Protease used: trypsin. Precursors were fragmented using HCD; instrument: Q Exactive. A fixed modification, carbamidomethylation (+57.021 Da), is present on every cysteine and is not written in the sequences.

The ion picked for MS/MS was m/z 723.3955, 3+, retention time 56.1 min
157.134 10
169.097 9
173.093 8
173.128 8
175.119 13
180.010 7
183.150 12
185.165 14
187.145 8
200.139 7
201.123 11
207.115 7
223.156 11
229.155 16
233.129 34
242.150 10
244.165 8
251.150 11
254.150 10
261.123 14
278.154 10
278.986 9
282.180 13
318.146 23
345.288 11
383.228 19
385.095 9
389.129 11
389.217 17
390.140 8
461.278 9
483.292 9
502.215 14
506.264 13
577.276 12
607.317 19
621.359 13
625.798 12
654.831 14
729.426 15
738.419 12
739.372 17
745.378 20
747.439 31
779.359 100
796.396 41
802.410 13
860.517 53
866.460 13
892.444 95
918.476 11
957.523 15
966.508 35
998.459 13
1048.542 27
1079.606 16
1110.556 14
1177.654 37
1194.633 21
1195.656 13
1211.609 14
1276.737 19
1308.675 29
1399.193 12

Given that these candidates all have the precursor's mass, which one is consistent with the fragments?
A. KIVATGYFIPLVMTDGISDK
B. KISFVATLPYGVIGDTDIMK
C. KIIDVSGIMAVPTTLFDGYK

It's B: KISFVATLPYGVIGDTDIMK. Matched b and y ions by option: 0 for A, 13 for B and 1 for C.

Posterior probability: 99%
Peaks accounted for:
- 173.093: AT internal
- 173.128: IS-CO internal
- 201.123: IS internal
- 261.123: y2-NH3
- 278.154: y2
- 318.146: PYG internal
- 383.228: ATLP internal
- 389.129: GDTD internal
- 506.264: y4
- 607.317: y5
- 654.831: y12++
- 729.426: b7-H2O
- 747.439: b7
- 779.359: y7
- 860.517: b8
- 892.444: y8
- 1048.542: y10
- 1177.654: b11
- 1211.609: y11
- 1276.737: b12
- 1308.675: y12